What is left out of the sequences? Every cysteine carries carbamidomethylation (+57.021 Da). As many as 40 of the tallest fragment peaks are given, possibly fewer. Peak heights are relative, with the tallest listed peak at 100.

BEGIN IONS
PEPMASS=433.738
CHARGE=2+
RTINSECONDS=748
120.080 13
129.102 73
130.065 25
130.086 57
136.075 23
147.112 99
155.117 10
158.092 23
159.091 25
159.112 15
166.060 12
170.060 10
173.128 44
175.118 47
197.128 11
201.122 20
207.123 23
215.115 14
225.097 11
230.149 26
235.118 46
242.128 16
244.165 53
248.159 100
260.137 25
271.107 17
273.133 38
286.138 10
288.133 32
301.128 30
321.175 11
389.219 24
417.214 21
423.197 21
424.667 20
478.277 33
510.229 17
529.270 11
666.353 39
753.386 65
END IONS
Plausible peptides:
1. LSSTPHPK [99%]
Modified residues: none
Elemental formula: C38H63N11O12
Monoisotopic mass: 865.4658 Da
Explained intensity: 43%
Protein match: Centriole and centriolar satellite protein OFD1 (Ofd1, Q80Z25)
Residues: 736-743
Measured neutral mass: 865.461 Da
Peak assignments: 147.112 y1 | 244.165 y2 | 478.277 y4 | 666.353 y6 | 753.386 y7 | 201.122 b2 | 129.102 y1-H2O | 130.086 y1-NH3 | 173.128 a2 | 286.138 internal STP | 423.197 internal STPH

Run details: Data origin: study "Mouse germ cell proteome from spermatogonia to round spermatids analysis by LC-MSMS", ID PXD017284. Sample: Mus musculus. Sample conditions: material: male germ cells; fraction: fraction 2. Digest: trypsin. Measured on Q Exactive HF (HCD).